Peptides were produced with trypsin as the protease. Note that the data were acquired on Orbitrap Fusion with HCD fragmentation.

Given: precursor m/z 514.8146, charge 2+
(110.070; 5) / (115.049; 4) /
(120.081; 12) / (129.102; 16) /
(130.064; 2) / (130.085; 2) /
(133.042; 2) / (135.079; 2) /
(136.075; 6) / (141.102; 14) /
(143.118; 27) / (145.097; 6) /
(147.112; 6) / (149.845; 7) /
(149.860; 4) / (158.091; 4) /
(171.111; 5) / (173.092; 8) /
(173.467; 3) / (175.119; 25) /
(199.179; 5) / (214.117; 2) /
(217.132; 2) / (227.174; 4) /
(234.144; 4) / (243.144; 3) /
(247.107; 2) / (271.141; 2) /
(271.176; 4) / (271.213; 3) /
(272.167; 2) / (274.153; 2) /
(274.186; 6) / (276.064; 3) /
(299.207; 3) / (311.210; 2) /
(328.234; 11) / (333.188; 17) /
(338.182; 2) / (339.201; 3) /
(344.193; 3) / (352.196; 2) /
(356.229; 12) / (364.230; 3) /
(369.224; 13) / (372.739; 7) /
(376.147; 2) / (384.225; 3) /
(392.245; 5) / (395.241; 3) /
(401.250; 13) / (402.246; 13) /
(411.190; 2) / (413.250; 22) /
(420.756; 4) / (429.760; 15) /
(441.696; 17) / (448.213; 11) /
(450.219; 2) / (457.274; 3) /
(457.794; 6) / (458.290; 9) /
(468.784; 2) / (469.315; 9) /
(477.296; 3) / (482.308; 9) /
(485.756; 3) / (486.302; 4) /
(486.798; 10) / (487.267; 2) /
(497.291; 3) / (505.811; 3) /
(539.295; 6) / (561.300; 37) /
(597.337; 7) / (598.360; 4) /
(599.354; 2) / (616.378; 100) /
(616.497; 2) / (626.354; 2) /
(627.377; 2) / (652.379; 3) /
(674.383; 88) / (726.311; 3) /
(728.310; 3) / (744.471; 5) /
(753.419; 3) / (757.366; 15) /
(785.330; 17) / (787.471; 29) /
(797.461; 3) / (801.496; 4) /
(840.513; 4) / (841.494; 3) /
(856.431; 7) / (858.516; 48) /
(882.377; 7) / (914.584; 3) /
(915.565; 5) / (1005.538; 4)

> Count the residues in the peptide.
8 residues in total.

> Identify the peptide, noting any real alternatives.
{"GLK(+114.04)TLQVR": 0.99}

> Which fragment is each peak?
a2 143.118, y1-NH3 158.091, b2 171.111, y1 175.119, y2 274.186, b3-H2O 395.241, y3 402.246, b3 413.250, y6-H2O++ 420.756, y6++ 429.760, int LK(+114.04)T 457.274, y7-H2O++ 477.296, y7++ 486.302, precursor-H2O++ 505.811, y5-H2O 598.360, y5-NH3 599.354, y5 616.378, b5 627.377, y6-NH3 841.494, y6 858.516